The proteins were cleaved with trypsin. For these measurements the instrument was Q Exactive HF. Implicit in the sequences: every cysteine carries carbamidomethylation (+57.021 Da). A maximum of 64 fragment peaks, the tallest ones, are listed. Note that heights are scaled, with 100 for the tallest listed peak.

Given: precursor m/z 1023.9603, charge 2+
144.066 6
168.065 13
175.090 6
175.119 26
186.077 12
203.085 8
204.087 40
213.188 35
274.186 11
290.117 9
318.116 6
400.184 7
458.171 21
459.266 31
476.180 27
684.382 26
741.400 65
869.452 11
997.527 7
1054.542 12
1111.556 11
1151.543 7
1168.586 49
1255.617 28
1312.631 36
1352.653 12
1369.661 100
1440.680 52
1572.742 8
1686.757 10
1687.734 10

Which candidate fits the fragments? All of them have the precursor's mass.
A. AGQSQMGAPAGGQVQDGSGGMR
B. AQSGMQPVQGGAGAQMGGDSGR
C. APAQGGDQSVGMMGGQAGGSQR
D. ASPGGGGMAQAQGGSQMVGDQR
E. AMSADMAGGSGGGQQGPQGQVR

AMSADMAGGSGGGQQGPQGQVR, choice E. Tally of matched b and y ions: 1 for A, 2 for B, 1 for C, 1 for D and 18 for E.

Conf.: near certain, 99%
Fragment assignments: y(1) at 175.119, y(2) at 274.186, y(4) at 459.266, y(6) at 684.382, y(7) at 741.400, y(8) at 869.452, y(9) at 997.527, y(10) at 1054.542, y(11) at 1111.556, y(12) at 1168.586, y(13) at 1255.617, y(14) at 1312.631, y(15) at 1369.661, y(16) at 1440.680, y(18) at 1686.757, b(2) at 203.085, b(3) at 290.117, b(5) at 476.180, y(12)-NH3 at 1151.543, y(15)-NH3 at 1352.653, b(5)-H2O at 458.171, a(2) at 175.090